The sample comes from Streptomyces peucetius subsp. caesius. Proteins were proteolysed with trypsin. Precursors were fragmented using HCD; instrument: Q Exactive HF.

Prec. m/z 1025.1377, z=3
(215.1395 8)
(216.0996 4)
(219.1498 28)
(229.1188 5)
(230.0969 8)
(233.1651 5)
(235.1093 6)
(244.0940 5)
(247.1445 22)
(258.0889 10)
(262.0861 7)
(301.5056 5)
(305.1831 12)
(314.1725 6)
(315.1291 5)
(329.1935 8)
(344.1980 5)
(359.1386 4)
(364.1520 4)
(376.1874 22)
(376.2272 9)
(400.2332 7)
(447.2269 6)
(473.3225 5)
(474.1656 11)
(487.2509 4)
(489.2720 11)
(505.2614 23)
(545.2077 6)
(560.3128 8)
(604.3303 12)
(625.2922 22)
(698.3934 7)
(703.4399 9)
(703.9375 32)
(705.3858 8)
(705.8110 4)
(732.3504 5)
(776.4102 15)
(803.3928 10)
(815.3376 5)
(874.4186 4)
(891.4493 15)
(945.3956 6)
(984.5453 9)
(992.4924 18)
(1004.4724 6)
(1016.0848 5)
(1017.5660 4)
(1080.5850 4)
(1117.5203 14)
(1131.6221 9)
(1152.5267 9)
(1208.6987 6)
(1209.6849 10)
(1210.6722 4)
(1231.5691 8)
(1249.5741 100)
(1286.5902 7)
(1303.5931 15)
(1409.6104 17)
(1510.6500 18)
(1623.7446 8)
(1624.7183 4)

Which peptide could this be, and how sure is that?
FVELAGDAAENWFLTC(cam)PC(cam)TDATVEAGTK
Match confidence: 99%

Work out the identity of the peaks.
internal LT (215.14), internal EN-CO (216.10), a(2) (219.15), internal VE (229.12), internal C(cam)P-CO (230.10), internal EN (244.09), b(2) (247.14), internal C(cam)P (258.09), internal TC(cam) (262.09), y(3) (305.18), internal ELA (314.17), internal AEN (315.13), internal TC(cam)P (359.14), b(3) (376.19), internal PC(cam)TD (474.17), y(5)-H2O (487.25), b(4) (489.27), y(5) (505.26), internal PC(cam)TDA (545.21), b(5) (560.31), y(6) (604.33), y(12)^2+ (625.29), y(7) (705.39), b(7) (732.35), y(8) (776.41), b(8) (803.39), b(9) (874.42), y(9) (891.45), y(10) (992.49), b(11) (1117.52), y(11) (1152.53), y(12)-H2O (1231.57), y(12) (1249.57), b(12)-NH3 (1286.59), b(12) (1303.59), y(13) (1409.61), y(14) (1510.65), y(15) (1623.74)

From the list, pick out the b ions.
b2, b3, b4, b5, b7, b8, b9, b11 and b12.

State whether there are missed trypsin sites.
No site was missed.

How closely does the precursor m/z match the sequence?
The calculated m/z comes out at 1025.1354, for an error of +2.2 ppm.

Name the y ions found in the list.
y3, y5, y6, y7, y8, y9, y10, y11, y12, y13, y14 and y15.